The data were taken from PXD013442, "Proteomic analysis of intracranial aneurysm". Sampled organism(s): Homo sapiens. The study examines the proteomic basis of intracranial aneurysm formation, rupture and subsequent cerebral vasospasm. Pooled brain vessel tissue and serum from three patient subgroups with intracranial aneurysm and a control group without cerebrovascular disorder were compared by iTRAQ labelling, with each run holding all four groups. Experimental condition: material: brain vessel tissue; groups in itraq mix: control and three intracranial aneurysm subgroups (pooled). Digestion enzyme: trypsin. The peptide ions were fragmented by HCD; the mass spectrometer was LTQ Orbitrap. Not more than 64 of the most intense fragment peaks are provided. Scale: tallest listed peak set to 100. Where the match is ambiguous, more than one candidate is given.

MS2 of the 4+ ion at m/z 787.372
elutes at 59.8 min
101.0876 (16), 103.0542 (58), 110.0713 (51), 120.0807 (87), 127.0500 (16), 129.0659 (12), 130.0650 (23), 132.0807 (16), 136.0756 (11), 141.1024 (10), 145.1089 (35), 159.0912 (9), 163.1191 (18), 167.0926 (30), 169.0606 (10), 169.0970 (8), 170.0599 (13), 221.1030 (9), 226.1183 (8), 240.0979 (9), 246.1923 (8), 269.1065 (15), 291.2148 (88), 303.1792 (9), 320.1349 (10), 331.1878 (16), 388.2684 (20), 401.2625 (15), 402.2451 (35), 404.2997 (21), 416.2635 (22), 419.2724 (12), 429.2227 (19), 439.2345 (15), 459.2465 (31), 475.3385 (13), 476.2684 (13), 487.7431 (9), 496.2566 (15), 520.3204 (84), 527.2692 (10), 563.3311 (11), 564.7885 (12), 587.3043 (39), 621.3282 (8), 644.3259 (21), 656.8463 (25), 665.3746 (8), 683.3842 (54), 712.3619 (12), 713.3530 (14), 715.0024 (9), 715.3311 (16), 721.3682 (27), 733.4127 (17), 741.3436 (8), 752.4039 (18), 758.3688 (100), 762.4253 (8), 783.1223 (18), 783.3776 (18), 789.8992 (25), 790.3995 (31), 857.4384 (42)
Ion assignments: y1 (291.2148), y2 (419.2724), y3 (520.3204), y4 (683.3842), y5^2 (439.2345), y6^2 (496.2566), y7^2 (564.7885), y8^2 (621.3282), y9^2 (656.8463), y10^2 (721.3682), y11^2 (789.8992), y16^3 (715.0024), b1 (331.1878), b2 (459.2465), b3 (587.3043), b4 (644.3259), b5 (758.3688), b6 (857.4384), y2-H2O (401.2625), y2-NH3 (402.2451), y4-H2O (665.3746), y6-NH3^2 (487.7431), y10-H2O^2 (712.3619), b5-NH3 (741.3436), precursor-NH3^4 (783.1223), MH internal (269.1065), Imm-H (110.0713), Imm-F (120.0807), Imm-Y (136.0756), Imm-W (159.0912), cleaved tag (145.1089), y16^3 M+1 (715.3311), precursor-NH3^4 M+1 (783.3776), y11^2 M+1 (790.3995)
Possible identities: {"[+144.1021]-WQQGNVFSC[+57.0215]SVMHEALHNH[+57.0215]YTQK[+144.1021]": "85%", "[+144.1021]-WQQGNVFSC[+57.0215]SVMHEALH[+57.0215]NHYTQK[+144.1021]": "5%"}
Same sequence; the site is what is uncertain.
Molecular formula: C132[13C]6H204N40[15N]2O39S2
Explained intensity: 68%
Bond coverage: 18 of 22
Residues whose order the peaks leave open: S8-M12